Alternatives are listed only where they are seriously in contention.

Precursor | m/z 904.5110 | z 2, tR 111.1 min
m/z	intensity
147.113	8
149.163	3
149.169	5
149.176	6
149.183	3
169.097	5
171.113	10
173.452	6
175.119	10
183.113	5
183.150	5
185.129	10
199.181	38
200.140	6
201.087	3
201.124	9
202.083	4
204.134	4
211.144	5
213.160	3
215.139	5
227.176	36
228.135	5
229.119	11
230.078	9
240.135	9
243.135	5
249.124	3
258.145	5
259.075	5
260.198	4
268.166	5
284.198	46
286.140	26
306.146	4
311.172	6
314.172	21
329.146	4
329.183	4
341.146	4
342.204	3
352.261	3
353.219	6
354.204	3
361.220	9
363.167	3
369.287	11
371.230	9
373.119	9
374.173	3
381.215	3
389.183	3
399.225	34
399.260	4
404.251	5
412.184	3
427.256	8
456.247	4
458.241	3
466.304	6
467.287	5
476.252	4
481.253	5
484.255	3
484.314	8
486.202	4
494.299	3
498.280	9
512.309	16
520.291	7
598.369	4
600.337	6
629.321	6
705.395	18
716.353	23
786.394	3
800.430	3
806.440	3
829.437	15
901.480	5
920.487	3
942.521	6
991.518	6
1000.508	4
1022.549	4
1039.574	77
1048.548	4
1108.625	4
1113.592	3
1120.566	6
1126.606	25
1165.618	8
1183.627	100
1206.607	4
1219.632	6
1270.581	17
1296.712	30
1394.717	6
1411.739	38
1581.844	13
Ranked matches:
1. ILGIDIGSPLLSMHSVR (confidence 99%)
Formula: C80H138N22O23S | Mass error: +2.7 ppm | Observed mass: 1807.007 Da
Labelled peaks: int. LG at 171.113, y_1 at 175.119, int. LS-H2O at 183.113, int. PL-CO at 183.150, a_2 at 199.181, int. LS at 201.124, int. PL at 211.144, b_2 at 227.176, int. ID at 229.119, int. IGS-H2O at 240.135, int. IGS at 258.145, b_3 at 284.198, int. GID at 286.140, int. IDI at 342.204, y_3 at 361.220, int. LGID at 399.225, y_4-NH3 at 481.253, a_5 at 484.314, b_5-H2O at 494.299, y_4 at 498.280, b_5 at 512.309, y_9²⁺ at 520.291, y_5 at 629.321, y_6 at 716.353, y_7 at 829.437, y_8 at 942.521, y_9-NH3 at 1022.549, y_9 at 1039.574, y_10 at 1126.606, y_11-H2O at 1165.618, y_11 at 1183.627, y_12 at 1296.712, y_13-NH3 at 1394.717, y_13 at 1411.739, y_15 at 1581.844

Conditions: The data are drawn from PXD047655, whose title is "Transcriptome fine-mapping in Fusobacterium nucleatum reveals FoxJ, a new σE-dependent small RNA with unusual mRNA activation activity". Organism of origin: Fusobacterium nucleatum subsp. nucleatum ATCC 23726. Conditions of this sample: strain: ATCC 23726; material: cells; genome: NZ_CP028109.1. The digestion used trypsin. How were the spectra acquired? On Orbitrap Fusion, using HCD.